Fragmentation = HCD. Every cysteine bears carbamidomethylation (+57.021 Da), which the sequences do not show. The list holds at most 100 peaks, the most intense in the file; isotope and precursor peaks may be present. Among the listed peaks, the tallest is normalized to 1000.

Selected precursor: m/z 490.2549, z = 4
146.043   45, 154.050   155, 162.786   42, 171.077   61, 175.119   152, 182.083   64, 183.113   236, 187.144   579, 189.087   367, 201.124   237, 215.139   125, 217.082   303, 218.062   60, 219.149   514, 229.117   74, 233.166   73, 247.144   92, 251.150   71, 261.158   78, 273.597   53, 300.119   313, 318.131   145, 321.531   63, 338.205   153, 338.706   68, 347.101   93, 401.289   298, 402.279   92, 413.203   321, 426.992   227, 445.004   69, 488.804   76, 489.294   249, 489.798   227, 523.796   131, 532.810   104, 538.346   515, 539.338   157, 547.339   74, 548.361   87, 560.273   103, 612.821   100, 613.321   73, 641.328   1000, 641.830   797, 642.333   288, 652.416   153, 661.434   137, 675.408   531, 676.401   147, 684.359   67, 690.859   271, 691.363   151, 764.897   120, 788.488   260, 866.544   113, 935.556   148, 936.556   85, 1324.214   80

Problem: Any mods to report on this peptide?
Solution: None.

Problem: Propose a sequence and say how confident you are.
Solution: SETIFVGCEFLHHLLR (0.99)

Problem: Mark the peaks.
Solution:
175.119: y1
187.144: int(TI-CO)
189.087: a2
215.139: int(TI)
217.082: b2
219.149: int(FV-CO)
247.144: int(FV)
251.150: int(LH)
261.158: y4-NH3 2+
300.119: b3-H2O
318.131: b3
338.205: y5 2+
338.706: y5 2+ iso1
347.101: int(GCE)
401.289: y3
413.203: b4-H2O
523.796: y8-H2O 2+
532.810: y8 2+
538.346: y4
560.273: b5-H2O
612.821: y9 2+
613.321: y9 2+ iso1
641.328: y10 2+
641.830: y10 2+ iso1
642.333: y10 2+ iso2
675.408: y5
690.859: y11 2+
691.363: y11 2+ iso1
788.488: y6
935.556: y7
936.556: y7 iso1

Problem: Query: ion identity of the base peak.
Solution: m/z: 641.328 | Ion: y10 2+ | Description: the last 10 residues (GCEFLHHLLR), charge 2+

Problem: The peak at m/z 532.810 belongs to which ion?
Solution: The ion observed at m/z 532.810 is y8 2+. It represents the last 8 residues (EFLHHLLR), charge 2+.

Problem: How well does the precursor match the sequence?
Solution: By calculation the m/z is 490.2543, which means an error of +1.3 ppm.